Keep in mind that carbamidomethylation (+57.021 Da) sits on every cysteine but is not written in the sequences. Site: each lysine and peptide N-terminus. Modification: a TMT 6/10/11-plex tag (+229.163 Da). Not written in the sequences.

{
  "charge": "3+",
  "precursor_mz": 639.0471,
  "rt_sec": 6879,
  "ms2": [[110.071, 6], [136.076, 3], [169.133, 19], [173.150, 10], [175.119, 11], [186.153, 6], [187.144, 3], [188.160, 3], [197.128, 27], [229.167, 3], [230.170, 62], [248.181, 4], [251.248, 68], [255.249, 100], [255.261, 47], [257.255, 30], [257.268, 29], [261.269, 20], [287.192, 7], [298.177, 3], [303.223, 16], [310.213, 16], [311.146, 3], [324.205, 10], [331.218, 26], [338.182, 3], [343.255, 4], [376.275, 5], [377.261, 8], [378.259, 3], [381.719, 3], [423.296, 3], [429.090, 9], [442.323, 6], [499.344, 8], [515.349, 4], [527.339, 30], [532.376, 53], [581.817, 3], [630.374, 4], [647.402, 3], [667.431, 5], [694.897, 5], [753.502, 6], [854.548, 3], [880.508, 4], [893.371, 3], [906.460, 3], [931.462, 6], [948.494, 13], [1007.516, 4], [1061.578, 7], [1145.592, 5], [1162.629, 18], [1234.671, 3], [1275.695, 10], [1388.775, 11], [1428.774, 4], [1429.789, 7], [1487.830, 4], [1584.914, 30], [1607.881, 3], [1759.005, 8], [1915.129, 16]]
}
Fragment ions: y_1 +R at 175.119 | y_2 +K at 532.376 | y_3 +D at 647.402 | y_3(2+) at 324.205 | y_4(2+) +D at 381.719 | y_6 +GE at 948.494 | y_7 +L at 1061.578 | y_8 +T at 1162.629 | y_8(2+) at 581.817 | y_10(2+) +LL at 694.897 | y_12 +PV at 1584.914 | b_1 +T at 331.218 | b_3 +PV at 527.339 | b_5 +LL at 753.502 | b_6 +T at 854.548 | y_2-NH3 at 515.349 | y_3-NH3 at 630.374 | y_6-NH3 at 931.462 | y_8-NH3 at 1145.592 | a_1 at 303.223 | a_3 at 499.344 | parent at 1915.129 | PVL internal at 310.213 | PVLL internal at 423.296 | tag ion at 230.170
Candidates:
1. TPVLLTLGEDDKR (99%)
PTMs: only the fixed ones
Precursor mass error: +0.2 ppm
Explained intensity: 42%
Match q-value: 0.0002
Residues the ladder does not order: P2-V3, G8-E9

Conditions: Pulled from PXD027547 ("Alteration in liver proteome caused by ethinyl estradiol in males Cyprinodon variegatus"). In terms of species, the sample is from Cyprinodon variegatus. Recorded for this sample: run type: fraction series; material: liver; sex: male; TMT mix: 5 ethinyl estradiol 100 ng/L pools and 5 solvent control (DMSO) pools; time: 7 days exposure. Digestion protease: trypsin. Source instrument: LTQ Orbitrap Elite.